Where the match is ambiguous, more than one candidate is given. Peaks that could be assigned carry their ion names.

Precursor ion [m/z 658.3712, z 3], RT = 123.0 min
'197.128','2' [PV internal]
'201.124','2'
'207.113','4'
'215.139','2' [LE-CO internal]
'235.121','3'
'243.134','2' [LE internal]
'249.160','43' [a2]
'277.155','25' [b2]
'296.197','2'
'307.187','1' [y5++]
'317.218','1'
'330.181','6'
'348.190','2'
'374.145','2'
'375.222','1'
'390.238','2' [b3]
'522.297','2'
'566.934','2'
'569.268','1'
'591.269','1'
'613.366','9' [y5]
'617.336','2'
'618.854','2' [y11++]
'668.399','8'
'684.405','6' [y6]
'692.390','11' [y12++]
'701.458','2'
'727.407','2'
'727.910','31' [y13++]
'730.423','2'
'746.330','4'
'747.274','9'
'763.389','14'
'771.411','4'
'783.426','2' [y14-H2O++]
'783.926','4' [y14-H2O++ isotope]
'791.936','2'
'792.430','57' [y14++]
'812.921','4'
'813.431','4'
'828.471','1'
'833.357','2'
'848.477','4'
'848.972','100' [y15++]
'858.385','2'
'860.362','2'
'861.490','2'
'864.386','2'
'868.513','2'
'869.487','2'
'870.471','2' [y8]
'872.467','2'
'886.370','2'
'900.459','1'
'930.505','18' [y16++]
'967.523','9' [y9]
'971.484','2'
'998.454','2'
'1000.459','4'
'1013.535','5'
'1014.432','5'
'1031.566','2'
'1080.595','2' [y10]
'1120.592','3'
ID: LYLEAFRLPGEAPVIQ[+0.9840]R
Match probability: 0.99
Modified residues: deamidation on Q16
Molecular formula: C92H145N23O25
Theoretical neutral mass: 1972.0782 Da
Neutral mass: 1972.092 Da
Stretches of unproven order: G10-E11, P13-R17

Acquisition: Sample: Homo sapiens. Sample details: run type: fraction series; material: cell lysate tryptic digest; method: 2D SCX-RP UHPLC-MS/MS, long gradients; fraction: SCX 100 mM salt step. The digest was prepared with trypsin. Peptides were fragmented with HCD.